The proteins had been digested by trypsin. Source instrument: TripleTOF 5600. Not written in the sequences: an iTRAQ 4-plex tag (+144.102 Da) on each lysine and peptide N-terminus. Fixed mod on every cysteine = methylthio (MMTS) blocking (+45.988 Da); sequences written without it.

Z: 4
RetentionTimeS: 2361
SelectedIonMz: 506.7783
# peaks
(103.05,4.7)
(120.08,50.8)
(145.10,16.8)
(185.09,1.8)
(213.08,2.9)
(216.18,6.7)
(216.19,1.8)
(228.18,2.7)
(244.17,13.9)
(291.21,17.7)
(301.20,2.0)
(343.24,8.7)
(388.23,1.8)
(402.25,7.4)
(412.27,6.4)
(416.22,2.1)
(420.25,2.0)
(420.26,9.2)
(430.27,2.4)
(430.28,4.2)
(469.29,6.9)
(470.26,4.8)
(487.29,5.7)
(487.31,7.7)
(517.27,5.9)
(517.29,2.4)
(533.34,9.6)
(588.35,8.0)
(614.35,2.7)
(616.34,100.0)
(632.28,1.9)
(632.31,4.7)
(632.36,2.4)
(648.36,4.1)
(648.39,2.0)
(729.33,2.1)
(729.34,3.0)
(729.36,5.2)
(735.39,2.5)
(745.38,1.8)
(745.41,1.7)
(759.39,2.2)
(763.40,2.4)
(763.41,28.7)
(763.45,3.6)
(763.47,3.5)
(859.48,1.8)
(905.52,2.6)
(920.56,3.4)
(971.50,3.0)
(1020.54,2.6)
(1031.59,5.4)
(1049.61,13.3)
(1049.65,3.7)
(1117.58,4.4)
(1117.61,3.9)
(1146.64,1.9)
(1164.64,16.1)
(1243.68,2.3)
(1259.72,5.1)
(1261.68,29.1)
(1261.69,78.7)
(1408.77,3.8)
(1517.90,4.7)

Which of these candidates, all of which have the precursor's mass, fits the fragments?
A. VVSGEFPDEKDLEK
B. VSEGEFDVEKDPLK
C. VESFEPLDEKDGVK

Final answer: A, VVSGEFPDEKDLEK.

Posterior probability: 99%
Annotation:
- a1, 216.18
- b1, 244.17
- y1, 291.21
- b2, 343.24
- y2-18, 402.25
- b3-18, 412.27
- y2, 420.26
- b3, 430.28
- b4-18, 469.29
- y9^3, 470.26
- b4, 487.31
- y3, 533.34
- b5, 616.34
- y4, 648.36
- PDEKD internal, 729.36
- b6-18, 745.41
- b6, 763.41
- y5, 920.56
- y6-18, 1031.59
- y6, 1049.61
- y7-18, 1146.64
- y7, 1164.64
- y8-18, 1243.68
- y8, 1261.69
- y9, 1408.77